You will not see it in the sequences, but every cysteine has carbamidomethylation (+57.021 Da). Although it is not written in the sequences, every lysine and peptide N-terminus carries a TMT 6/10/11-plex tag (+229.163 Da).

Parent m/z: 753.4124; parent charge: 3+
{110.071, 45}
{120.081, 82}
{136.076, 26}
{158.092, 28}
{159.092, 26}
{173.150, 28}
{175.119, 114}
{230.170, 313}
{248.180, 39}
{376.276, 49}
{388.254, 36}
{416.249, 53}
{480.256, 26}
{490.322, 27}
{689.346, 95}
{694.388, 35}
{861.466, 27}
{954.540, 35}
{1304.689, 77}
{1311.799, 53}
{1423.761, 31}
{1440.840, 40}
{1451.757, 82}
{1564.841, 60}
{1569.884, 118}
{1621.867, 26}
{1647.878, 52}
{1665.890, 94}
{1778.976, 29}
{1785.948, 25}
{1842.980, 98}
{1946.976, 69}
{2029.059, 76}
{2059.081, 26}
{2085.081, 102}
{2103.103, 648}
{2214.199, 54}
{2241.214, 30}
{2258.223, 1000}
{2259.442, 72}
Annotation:
- y1 +R, 175.12
- y4 +FGT, 480.26
- y6 +TI, 694.39
- y8 +FI, 954.54
- y9 +K, 1311.80
- y10 +E, 1440.84
- y11 +E, 1569.88
- y13 +TD, 1785.95
- y14 +G, 1842.98
- b1 +W, 416.25
- b4 +GTD, 689.35
- b7 +EEK, 1304.69
- b8 +F, 1451.76
- b9 +I, 1564.84
- b10 +T, 1665.89
- b11 +I, 1778.98
- y1-NH3, 158.09
- b10-H2O, 1647.88
- a1, 388.25
- a8, 1423.76
- prec, 2258.22
- F immonium, 120.08
- W immonium, 159.09
- whole tag, 230.17
Top hit: WGTDEEKFITIFGTR [99%]
PTMs: only the fixed ones; Molecular formula: C99[13C]8H162N22[15N]2O29; Theoretical neutral mass: 2257.2149 Da; Precursor mass error: +0.2 ppm; Cleavages seen: 11 of 14; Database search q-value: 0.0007; Observed mass: 2257.215 Da

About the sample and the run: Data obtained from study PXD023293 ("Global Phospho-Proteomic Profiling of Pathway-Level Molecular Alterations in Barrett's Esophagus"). Origin (species): Homo sapiens. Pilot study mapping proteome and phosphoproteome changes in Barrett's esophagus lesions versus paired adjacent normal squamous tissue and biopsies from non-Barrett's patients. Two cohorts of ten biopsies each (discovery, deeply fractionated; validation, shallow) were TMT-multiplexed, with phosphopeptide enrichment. Conditions of this sample: material: esophageal biopsy; multiplexed: Barrett's esophagus, paired adjacent normal and non-Barrett's control biopsies. The enzyme used for digestion was trypsin. Tandem mass spectra were obtained on Q Exactive HF-X. The software merged each recognised isotope cluster into one peak at charge 1.